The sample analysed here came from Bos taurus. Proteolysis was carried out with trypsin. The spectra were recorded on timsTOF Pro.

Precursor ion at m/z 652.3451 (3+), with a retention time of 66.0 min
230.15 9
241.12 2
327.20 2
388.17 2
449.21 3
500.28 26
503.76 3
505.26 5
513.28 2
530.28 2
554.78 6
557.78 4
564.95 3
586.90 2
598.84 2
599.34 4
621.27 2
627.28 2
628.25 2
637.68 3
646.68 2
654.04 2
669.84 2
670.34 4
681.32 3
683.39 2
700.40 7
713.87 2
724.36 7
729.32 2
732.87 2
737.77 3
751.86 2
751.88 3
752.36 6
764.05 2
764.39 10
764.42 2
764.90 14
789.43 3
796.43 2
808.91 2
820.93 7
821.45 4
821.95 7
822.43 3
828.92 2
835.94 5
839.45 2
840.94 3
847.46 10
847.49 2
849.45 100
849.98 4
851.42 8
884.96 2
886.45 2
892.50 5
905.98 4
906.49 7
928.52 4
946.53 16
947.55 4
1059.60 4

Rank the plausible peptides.
1) (cam)-SLGLTDDHIVFTVPIDR (confidence 85%)
2) something unlisted (confidence 15%)

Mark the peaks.
230.15 = a2; 500.28 = y4; 505.26 = b9^2; 554.78 = b10^2; 598.84 = y10^2; 599.34 = y5; 646.68 = prec-NH3^3; 669.84 = b12-H2O^2; 670.34 = b12-H2O^2 13C; 700.40 = y6; 713.87 = y12^2; 764.39 = y13^2; 764.90 = y13^2 13C; 820.93 = y14^2; 840.94 = y15-NH3^2; 847.46 = y7; 849.45 = y15^2; 905.98 = y16^2; 928.52 = y8-H2O; 946.53 = y8; 1059.60 = y9

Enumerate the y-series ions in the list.
y4, y5, y6, y7, y8, y9, y10, y12, y13, y14, y15 and y16.